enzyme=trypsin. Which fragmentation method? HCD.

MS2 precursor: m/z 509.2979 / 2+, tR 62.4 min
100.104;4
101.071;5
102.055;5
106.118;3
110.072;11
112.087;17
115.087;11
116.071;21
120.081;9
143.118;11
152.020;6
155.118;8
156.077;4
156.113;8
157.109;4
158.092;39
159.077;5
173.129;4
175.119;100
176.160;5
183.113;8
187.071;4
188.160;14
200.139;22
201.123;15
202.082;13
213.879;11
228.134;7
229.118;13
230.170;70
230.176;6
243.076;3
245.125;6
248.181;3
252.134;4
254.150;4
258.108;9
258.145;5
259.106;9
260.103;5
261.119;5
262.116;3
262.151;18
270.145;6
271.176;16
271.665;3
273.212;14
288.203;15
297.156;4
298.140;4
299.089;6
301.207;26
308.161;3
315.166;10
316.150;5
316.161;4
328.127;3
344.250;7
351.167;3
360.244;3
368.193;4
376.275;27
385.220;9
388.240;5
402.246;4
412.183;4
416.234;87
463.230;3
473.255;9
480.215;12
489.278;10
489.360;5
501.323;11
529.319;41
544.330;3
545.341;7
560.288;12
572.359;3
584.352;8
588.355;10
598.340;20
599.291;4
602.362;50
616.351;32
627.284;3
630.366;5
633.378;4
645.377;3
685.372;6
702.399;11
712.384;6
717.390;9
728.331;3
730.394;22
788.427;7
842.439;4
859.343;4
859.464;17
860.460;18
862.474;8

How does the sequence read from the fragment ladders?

The precursor, m/z 509.2979 with charge state 2+, has neutral mass 1016.581 Da.

y ions read from the C-terminal end; the starting point is water plus a proton (19.018):
y1 175.119: +156.101 = R
y2 288.203: +113.084 = L/I
y3 402.246: +114.043 = N
y4 489.278: +87.032 = S
y5 602.362: +113.084 = L/I
y6 717.390: +115.028 = D
Going from the last y ion to the whole peptide (MH+): 300.20 = A with the terminal +229.16

b series, read from the N-terminus, beginning at a proton (1.007):
b1 301.207: +300.200 = A with the terminal +229.16
b2 416.234: +115.027 = D
b3 529.319: +113.085 = L/I
b4 616.351: +87.032 = S
b5 730.394: +114.043 = N
Final b -> MH+ less water: 269.18 = a gap (could be L/I + R, in either order)

So the match is (tmt)-ADLSNIR, and its mass works out to 1016.582 Da. Note that the steps do not separate L from I.

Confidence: 0.99
Peak annotations: 112.087 (immonium R-NH3); 157.109 (y_1-H2O); 158.092 (y_1-NH3); 173.129 (int(LS-CO)); 175.119 (y_1); 183.113 (int(LS-H2O)); 200.139 (int(NI-CO)); 201.123 (int(LS)); 202.082 (int(SN)); 228.134 (int(NI)); 229.118 (int(DL)); 230.170 (intact tag); 271.176 (y_2-NH3); 273.212 (a_1); 288.203 (y_2); 297.156 (int(LSN-H2O)); 298.140 (int(DLS-H2O)); 301.207 (b_1); 315.166 (int(LSN)); 316.150 (int(DLS)); 385.220 (y_3-NH3); 388.240 (a_2); 402.246 (y_3); 416.234 (b_2); 489.278 (y_4); 501.323 (a_3); 529.319 (b_3); 584.352 (y_5-H2O); 588.355 (a_4); 598.340 (b_4-H2O); 602.362 (y_5); 616.351 (b_4); 702.399 (a_5); 712.384 (b_5-H2O); 717.390 (y_6); 730.394 (b_5)